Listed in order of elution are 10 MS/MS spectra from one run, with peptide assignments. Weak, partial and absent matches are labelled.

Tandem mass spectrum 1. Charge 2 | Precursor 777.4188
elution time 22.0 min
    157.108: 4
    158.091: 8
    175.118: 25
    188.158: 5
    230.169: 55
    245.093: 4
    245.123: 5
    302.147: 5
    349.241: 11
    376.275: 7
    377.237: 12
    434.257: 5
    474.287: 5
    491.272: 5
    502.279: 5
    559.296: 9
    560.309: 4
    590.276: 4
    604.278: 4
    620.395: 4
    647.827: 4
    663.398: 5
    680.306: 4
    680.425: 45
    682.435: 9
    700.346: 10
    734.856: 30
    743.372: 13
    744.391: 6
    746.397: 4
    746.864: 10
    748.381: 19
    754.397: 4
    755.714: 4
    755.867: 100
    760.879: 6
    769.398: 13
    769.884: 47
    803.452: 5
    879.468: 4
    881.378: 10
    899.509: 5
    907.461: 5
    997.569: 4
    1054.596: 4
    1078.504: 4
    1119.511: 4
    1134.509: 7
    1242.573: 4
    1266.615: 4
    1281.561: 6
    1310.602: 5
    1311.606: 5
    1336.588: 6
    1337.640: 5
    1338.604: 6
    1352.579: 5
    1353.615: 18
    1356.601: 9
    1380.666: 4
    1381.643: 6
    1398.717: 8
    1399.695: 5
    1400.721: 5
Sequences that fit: no confident match

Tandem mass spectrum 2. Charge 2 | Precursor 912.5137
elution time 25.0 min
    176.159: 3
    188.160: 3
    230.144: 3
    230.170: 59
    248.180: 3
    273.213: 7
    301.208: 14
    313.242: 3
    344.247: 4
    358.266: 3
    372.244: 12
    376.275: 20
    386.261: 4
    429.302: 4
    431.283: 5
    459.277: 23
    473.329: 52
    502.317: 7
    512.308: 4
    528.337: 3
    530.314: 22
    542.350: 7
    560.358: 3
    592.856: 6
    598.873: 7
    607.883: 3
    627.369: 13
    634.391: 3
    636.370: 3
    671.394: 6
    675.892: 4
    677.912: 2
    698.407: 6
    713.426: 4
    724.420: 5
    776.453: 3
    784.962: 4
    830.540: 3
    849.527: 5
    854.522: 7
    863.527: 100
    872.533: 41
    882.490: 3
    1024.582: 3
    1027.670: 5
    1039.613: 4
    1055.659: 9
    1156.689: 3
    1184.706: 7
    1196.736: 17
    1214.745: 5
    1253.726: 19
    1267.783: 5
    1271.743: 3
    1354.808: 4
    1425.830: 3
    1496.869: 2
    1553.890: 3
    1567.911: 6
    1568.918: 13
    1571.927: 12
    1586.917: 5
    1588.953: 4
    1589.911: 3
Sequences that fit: unassigned

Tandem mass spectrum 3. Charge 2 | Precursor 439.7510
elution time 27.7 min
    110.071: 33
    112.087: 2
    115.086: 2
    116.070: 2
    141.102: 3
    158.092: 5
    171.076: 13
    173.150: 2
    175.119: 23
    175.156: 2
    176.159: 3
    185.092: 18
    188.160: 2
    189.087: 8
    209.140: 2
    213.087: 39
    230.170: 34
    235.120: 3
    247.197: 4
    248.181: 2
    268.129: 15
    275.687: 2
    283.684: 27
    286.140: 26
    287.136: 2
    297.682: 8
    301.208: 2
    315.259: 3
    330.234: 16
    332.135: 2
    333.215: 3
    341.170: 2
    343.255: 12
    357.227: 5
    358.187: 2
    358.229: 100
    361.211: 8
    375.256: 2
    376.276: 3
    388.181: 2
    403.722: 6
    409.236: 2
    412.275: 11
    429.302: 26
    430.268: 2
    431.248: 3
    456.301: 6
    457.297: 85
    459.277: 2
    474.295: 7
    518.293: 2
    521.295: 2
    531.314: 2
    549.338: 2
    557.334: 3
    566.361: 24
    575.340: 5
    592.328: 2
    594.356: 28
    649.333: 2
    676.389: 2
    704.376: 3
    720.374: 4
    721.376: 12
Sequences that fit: no peptide assigned

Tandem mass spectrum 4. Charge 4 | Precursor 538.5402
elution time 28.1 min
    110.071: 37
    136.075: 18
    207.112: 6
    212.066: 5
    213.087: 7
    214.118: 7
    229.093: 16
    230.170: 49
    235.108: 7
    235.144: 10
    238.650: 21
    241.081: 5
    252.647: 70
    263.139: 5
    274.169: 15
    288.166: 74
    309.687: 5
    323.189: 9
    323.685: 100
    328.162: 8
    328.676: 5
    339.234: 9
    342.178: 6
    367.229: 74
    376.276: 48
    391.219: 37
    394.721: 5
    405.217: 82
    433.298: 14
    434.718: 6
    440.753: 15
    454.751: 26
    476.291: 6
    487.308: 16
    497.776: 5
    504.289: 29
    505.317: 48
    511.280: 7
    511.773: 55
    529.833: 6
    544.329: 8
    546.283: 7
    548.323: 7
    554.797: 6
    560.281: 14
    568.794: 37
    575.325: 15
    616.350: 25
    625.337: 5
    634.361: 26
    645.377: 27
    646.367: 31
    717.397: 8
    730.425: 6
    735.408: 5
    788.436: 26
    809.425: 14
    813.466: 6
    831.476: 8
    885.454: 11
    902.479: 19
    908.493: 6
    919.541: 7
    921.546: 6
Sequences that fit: none found
A peptide near this m/z would explain some peaks: (tmt)-SVQVSTHPDGK(tmt)/3 at m/z 538.31, with y1 376.276, y2 433.298, b3 544.329, y3 548.323, y4 645.377, b5 730.425, b6 831.476

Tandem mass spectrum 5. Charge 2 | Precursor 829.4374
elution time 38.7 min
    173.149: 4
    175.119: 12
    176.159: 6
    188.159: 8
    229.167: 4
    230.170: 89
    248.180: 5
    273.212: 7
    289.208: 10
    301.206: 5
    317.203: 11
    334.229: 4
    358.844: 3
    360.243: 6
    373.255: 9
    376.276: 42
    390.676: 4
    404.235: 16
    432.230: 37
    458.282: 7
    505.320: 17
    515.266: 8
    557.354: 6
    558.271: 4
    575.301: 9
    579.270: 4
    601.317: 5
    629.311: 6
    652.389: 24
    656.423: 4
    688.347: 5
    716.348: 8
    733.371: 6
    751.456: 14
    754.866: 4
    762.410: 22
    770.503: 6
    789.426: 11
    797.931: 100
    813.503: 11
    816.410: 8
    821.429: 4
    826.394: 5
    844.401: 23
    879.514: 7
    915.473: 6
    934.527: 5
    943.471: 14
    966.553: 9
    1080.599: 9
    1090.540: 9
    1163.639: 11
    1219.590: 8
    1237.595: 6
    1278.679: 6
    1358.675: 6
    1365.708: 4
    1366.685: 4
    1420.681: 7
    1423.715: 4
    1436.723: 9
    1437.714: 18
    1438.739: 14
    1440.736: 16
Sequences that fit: unassigned

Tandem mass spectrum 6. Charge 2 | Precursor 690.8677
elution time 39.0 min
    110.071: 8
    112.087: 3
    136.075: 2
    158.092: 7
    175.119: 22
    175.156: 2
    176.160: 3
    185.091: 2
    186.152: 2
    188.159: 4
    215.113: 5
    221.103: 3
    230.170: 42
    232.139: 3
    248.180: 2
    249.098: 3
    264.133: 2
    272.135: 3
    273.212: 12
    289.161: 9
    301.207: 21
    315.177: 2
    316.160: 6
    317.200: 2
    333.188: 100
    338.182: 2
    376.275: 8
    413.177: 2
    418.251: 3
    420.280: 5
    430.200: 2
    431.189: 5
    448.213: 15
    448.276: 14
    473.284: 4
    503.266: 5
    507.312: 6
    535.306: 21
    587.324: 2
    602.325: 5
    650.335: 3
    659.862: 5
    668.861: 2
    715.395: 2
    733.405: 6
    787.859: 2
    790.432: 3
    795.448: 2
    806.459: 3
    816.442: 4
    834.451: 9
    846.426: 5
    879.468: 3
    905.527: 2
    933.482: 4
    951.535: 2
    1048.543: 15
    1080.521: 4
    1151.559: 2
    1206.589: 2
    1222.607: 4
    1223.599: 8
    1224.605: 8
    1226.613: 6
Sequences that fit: no confident match

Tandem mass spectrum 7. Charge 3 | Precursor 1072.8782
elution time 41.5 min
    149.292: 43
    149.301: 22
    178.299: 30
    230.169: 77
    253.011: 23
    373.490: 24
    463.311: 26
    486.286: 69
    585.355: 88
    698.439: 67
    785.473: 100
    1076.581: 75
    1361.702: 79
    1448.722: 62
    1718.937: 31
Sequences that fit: not identified

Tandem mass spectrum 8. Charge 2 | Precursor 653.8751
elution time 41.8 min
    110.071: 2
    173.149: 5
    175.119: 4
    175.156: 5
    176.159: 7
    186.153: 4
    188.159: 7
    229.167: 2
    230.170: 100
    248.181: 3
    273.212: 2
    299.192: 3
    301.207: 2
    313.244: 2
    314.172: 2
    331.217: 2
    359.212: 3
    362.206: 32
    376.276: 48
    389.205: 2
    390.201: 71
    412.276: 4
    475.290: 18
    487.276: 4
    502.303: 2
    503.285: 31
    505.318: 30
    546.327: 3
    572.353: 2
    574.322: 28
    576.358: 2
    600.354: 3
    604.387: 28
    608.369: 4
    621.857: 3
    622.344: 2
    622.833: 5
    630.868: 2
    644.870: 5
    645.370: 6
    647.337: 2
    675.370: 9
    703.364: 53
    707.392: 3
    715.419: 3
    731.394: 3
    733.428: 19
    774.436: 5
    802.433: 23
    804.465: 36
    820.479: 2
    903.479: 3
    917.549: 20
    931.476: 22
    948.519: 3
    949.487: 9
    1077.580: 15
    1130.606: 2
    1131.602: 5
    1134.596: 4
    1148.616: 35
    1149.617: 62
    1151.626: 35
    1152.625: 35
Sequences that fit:
1) (tmt)-EQLMAEK(tmt) [medium, 70%]
2) something unlisted [very low, 30%]
Matched peaks:
  230.170 intact tag
  376.276 y1
  505.318 y2
  802.433 b5
  931.476 b6
  645.370 p-NH3(2+)
  644.870 p-H2O(2+)
  774.436 a5
  487.276 b2
  903.479 a6
  731.394 b4
  600.354 b3
  359.212 b1
  707.392 y4
  331.217 a1
  820.479 y5
  572.353 a3
  576.358 y3

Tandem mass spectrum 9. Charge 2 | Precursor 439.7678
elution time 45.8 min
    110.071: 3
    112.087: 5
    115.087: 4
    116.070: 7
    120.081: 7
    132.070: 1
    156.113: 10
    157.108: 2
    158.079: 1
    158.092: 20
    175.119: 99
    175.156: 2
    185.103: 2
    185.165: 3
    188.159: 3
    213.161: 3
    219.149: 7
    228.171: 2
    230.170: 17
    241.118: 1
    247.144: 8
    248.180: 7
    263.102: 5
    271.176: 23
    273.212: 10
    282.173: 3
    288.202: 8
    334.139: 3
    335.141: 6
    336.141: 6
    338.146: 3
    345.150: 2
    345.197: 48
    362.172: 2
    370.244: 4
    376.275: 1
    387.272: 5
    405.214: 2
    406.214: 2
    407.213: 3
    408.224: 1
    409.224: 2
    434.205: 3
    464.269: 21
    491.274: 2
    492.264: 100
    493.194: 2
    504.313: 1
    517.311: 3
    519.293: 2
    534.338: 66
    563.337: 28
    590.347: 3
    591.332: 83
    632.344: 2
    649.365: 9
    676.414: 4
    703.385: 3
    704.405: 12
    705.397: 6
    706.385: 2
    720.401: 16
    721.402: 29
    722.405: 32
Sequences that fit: unassigned

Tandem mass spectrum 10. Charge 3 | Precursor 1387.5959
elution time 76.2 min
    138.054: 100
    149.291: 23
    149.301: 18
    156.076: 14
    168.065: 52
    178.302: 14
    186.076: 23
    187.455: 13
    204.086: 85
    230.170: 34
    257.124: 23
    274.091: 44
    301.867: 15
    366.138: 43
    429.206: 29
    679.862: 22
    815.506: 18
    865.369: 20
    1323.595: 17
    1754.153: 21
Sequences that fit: no peptide assigned

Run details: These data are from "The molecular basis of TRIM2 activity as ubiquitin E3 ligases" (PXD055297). Organisms in this study: Homo sapiens and Mus musculus. Conditions of this sample: method: TMT isobaric labelling, high pH reversed-phase fractionation, nanoLC-MS/MS DDA; fraction: fraction 10. Proteolysis: trypsin. MS2 fragmentation method: HCD.